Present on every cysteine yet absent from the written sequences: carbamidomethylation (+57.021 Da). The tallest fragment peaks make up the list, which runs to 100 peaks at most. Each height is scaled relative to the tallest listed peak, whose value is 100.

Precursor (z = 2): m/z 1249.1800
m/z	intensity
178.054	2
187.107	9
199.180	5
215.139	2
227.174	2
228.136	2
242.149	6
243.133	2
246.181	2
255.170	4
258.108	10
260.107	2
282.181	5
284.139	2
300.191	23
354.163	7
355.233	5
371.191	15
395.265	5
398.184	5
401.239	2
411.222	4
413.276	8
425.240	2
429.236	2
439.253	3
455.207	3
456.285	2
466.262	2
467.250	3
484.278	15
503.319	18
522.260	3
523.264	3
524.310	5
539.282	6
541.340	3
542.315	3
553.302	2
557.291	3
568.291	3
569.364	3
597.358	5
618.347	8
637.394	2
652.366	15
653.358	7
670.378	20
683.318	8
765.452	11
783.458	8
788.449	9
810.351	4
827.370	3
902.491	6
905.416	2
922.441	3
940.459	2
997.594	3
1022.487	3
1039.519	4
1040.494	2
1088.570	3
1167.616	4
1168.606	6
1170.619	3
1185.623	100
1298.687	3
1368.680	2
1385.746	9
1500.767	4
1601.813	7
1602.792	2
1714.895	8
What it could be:
- SVIIQEILTDSIPWNGLDGSLVK	0.99
Chemical formula: C113H185N27O36
Theoretical neutral mass: 2496.3476 Da
Precursor error: -0.8 ppm
Matched intensity: 79%
Bonds covered: 16 of 22
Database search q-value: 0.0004
Taxon: Mus musculus
Specificity: one end was not made by the enzyme
Labelled peaks:
- b2, 187.107
- internal II-CO, 199.180
- internal LT, 215.139
- internal II, 227.174
- internal IQ, 242.149
- internal EI, 243.133
- y2, 246.181
- internal QE, 258.108
- b3-H2O, 282.181
- internal PW, 284.139
- b3, 300.191
- internal IIQ, 355.233
- internal IQE, 371.191
- b4-H2O, 395.265
- internal PWN, 398.184
- b4, 413.276
- internal IIQE, 484.278
- y5, 503.319
- b5-NH3, 524.310
- b5, 541.340
- internal PWNGL, 568.291
- y6, 618.347
- b6-H2O, 652.366
- b6-NH3, 653.358
- b6, 670.378
- internal PWNGLD, 683.318
- b7-H2O, 765.452
- b7, 783.458
- y8, 788.449
- y9, 902.491
- b9, 997.594
- y10, 1088.570
- y11-H2O, 1167.616
- y11-NH3, 1168.606
- y11, 1185.623
- y13, 1385.746
- y14, 1500.767
- y15, 1601.813
- y16, 1714.895

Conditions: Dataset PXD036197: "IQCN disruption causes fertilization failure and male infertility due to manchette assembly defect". Source species: Mus musculus. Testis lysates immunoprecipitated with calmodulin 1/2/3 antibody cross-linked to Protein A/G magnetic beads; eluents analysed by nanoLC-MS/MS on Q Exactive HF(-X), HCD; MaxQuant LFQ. Digestion protease: trypsin. The experiment used Q Exactive HF as its mass spectrometer. Processing: isotope clusters collapsed and converted to charge 1; other peaks left as measured.